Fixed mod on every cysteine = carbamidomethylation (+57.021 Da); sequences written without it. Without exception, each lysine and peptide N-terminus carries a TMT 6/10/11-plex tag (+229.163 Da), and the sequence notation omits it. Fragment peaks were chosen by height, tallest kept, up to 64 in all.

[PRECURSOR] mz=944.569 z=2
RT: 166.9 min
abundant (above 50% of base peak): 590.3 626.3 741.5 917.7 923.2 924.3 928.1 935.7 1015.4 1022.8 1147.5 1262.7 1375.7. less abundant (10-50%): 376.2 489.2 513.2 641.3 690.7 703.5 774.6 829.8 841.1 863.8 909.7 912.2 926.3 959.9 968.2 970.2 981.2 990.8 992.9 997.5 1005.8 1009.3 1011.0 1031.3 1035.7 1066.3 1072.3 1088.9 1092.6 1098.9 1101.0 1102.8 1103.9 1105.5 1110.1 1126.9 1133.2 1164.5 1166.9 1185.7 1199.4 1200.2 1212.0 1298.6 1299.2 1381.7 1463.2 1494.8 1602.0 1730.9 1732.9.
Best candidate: GLLLDCNVALTLK
Confidence in the match: near certain, 99%
Mods: only the fixed ones; Chemical formula: C79[13C]8H152N18[15N]2O23S; Theoretical neutral mass: 1887.1269 Da; Bond coverage: 10 of 12; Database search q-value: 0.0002; Measured neutral mass: 1887.123 Da
Fragment ions:
ion	m/z
y1+	376.2
y2+	489.2
y3+	590.3
y4+	703.5
y5+	774.6
y8+	1147.5
y9+	1262.7
y10+	1375.7
y12+	1602.0
b3+	513.2
b4+	626.3
b5+	741.5
b7+	1015.4
b9+	1185.7
b10+	1298.6
b7-H2O+	997.5
b11-H2O+	1381.7
b12-H2O+	1494.8
precursor-H2O++	935.7

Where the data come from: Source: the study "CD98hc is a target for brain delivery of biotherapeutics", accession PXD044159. Derived from Homo sapiens. The proteins were cleaved with trypsin. Fragmentation by CID; spectra measured on Orbitrap Fusion. Fragment m/z values are accurate only to about 0.5.